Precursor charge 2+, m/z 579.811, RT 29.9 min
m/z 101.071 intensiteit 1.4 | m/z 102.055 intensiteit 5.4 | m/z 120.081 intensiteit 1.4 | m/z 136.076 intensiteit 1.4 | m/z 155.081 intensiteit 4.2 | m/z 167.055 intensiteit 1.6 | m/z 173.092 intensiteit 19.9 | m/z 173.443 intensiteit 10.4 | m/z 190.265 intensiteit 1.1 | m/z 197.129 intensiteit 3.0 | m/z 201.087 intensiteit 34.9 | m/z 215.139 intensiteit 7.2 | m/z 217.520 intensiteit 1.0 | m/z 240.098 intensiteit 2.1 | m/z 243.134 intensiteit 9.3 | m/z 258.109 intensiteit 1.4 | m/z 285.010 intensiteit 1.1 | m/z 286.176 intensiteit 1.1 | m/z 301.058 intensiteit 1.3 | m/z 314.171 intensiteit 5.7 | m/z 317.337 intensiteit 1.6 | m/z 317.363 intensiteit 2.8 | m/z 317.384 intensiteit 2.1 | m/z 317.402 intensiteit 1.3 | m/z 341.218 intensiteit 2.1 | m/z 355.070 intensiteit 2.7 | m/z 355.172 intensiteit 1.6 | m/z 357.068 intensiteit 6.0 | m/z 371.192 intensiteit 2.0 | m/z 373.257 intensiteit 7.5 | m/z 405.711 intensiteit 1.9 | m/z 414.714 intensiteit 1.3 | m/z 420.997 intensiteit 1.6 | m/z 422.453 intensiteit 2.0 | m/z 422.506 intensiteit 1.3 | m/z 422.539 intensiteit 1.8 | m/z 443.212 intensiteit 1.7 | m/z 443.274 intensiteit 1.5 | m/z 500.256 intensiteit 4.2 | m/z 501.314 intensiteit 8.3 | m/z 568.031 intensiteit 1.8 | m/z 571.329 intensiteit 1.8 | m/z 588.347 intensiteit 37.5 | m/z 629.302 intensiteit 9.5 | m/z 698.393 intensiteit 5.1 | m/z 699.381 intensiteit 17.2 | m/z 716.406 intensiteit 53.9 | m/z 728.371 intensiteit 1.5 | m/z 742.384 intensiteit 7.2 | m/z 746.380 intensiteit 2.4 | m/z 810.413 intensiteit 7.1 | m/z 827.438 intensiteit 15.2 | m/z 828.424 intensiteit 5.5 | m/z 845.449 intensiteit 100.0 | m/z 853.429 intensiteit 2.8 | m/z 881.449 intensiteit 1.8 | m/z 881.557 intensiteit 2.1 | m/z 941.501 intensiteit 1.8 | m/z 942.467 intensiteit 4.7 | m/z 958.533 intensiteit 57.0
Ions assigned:
y3: 373.26
y4: 501.31
y5: 588.35
y6: 716.41
y7: 845.45
y8: 958.53
b2: 201.09
b3: 314.17
b4: 443.21
b8: 942.47
y6-H2O: 698.39
y6-NH3: 699.38
y7-H2O: 827.44
y7-NH3: 828.42
y7-NH3++: 414.71
y8-NH3: 941.50
a2: 173.09
a3: 286.18
int. EI-CO: 215.14
int. EQ-H2O: 240.10
int. EI: 243.13
int. EQ: 258.11
int. IEQ: 371.19
int. QSQR: 500.26
imm. Q: 101.07
imm. E: 102.06
Best hit: AEIEQSQRVV
How sure: firm, 99%
Elemental formula: C48H83N15O18; Monoisotopic mass: 1157.6041 Da; Explained intensity: 81%; Bonds covered: 7 of 9; Protein: Ras-related protein Rab-28 (RAB28, P51157); Protein's organism: Homo sapiens; Measured neutral mass: 1157.607 Da; Stretches of unproven order: A1-E2

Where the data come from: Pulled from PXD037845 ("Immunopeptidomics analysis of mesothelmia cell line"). The sample derives from Homo sapiens. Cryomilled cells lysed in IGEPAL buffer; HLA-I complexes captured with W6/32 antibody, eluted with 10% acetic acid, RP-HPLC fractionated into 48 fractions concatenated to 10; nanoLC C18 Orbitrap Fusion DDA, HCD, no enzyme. Digestion protocol: none (no protease). The data come from Orbitrap Fusion.